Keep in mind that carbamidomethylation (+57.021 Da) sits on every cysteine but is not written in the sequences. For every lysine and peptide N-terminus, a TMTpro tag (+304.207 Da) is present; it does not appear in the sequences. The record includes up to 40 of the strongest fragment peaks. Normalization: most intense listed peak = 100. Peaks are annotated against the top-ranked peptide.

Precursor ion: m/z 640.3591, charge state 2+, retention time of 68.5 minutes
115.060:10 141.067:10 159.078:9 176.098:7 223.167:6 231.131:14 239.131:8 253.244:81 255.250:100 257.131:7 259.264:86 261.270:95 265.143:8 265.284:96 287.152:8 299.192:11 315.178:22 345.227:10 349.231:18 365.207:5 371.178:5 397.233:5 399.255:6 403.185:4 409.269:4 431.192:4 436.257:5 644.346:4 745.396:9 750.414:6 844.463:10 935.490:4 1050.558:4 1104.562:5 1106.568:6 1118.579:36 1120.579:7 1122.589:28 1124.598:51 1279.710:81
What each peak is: 345.227 y3; 644.346 y7; 745.396 y8; 844.463 y9; 436.257 b1; 750.414 b5; 935.490 b7; 1279.710 prec
First choice: MVTGGANLGR (good)
Modified residues: only the fixed ones
Elemental formula: C47[13C]7H95N15[15N]2O16S
Explained intensity: 14%
Bond coverage: 5 of 9
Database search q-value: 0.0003

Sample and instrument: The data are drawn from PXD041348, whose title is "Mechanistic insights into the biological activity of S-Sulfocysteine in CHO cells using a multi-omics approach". Sample: Cricetulus griseus. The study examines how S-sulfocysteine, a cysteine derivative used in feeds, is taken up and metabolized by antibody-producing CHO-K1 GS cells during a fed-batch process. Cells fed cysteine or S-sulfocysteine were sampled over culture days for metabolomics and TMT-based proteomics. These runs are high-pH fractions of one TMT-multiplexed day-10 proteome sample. Recorded for this sample: run type: fraction series; strain: CHO-K1 GS; material: cells; extract: tryptic peptides, high pH reversed-phase fraction; fraction: fraction 3. The proteins had been digested by trypsin. Analysis was carried out on timsTOF Pro.